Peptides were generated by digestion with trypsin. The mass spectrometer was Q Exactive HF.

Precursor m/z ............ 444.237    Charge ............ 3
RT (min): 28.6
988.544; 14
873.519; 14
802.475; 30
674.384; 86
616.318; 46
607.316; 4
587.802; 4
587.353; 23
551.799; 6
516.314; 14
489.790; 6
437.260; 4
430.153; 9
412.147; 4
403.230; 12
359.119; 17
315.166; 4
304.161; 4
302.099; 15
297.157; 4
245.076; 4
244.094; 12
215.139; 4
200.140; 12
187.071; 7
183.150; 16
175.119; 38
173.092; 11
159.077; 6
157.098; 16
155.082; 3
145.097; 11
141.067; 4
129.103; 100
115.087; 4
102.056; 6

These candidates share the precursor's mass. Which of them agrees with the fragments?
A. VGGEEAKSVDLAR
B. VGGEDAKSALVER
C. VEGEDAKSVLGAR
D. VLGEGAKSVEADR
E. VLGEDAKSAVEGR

Candidate B, VGGEDAKSALVER.

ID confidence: confident, 99%
Peak labels: 102.056 E immonium; 129.103 a2; 141.067 internal-SA-H2O; 157.098 b2; 159.077 internal-SA; 175.119 y1; 187.071 internal-GE; 200.140 internal-AK; 244.094 internal-GGE; 245.076 internal-ED; 302.099 internal-GED; 304.161 y2; 315.166 internal-DAK; 359.119 internal-GGED; 403.230 y3; 437.260 y8++; 516.314 y4; 587.353 y5; 587.802 y11++; 607.316 y12-H2O++; 616.318 y12++; 674.384 y6; 802.475 y7; 873.519 y8; 988.544 y9